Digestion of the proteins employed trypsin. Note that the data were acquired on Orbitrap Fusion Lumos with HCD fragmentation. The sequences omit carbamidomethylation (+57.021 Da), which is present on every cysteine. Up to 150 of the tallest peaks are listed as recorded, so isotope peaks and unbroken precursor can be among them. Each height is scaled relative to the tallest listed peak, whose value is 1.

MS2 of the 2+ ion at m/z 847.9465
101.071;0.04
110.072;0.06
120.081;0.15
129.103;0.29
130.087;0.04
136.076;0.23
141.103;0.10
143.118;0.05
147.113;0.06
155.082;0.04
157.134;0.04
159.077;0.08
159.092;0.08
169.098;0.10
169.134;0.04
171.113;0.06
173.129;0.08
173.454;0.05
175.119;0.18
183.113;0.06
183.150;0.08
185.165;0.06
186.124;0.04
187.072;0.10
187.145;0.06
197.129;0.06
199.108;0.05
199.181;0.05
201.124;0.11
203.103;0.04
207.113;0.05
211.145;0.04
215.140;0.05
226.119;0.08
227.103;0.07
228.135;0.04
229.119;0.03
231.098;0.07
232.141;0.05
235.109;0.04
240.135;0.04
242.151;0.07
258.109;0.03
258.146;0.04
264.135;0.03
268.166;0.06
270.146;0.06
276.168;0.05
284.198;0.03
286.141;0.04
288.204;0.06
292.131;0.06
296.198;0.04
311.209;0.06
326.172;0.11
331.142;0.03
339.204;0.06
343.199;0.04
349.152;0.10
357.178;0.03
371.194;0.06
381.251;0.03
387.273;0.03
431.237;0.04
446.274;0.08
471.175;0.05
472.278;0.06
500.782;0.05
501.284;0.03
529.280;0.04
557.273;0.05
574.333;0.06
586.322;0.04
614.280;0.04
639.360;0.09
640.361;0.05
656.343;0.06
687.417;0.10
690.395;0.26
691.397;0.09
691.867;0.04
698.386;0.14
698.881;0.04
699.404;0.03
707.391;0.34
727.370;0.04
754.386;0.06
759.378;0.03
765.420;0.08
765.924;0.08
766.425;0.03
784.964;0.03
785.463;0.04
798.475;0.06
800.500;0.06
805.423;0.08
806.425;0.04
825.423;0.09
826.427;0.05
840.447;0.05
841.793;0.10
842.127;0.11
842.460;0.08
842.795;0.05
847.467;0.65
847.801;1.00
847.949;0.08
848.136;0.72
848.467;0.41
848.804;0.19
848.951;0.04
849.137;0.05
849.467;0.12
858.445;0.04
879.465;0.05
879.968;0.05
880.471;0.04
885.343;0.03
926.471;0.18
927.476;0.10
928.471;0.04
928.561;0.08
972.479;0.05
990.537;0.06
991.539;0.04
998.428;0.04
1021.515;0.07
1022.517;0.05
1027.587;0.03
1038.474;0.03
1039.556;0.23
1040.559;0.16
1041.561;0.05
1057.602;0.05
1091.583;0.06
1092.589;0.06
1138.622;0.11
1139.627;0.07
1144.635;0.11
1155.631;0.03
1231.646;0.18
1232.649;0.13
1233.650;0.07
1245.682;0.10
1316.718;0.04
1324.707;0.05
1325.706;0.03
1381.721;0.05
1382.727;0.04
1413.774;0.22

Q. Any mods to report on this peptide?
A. No, nothing to report.

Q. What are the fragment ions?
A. 175.119 [y1 +R] | 288.204 [y2 +I] | 387.273 [y3 +V] | 639.360 [y5 +HD] | 754.386 [y6 +D] | 825.423 [y7 +A] | 926.471 [y8 +T] | 1039.556 [y9 +L] | 1138.622 [y10 +V] | 1324.707 [y11 +W] | 171.113 [b2 +LG] | 242.151 [b3 +A] | 371.194 [b4 +E] | 557.273 [b5 +W] | 656.343 [b6 +V] | 143.118 [a2] | 343.199 [a4] | 529.280 [a5] | 847.949 [p++] | 110.072 [imm(H)] | 159.092 [imm(W)] | 640.361 [y5 iso1] | 826.427 [y7 iso1] | 927.476 [y8 iso1] | 928.471 [y8 iso2] | 1040.559 [y9 iso1] | 1041.561 [y9 iso2] | 1139.627 [y10 iso1] | 1325.706 [y11 iso1]

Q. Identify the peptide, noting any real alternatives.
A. LGAEWVLTADHDVIR
Certainty: 99%

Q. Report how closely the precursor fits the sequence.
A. Taking 847.9467 as the calculated m/z, the error equals -0.2 ppm.

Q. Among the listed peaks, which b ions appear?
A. b2, b3, b4, b5 and b6.

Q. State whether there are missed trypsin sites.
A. No missed cleavages.

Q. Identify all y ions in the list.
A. y1, y2, y3, y5, y6, y7, y8, y9, y10 and y11.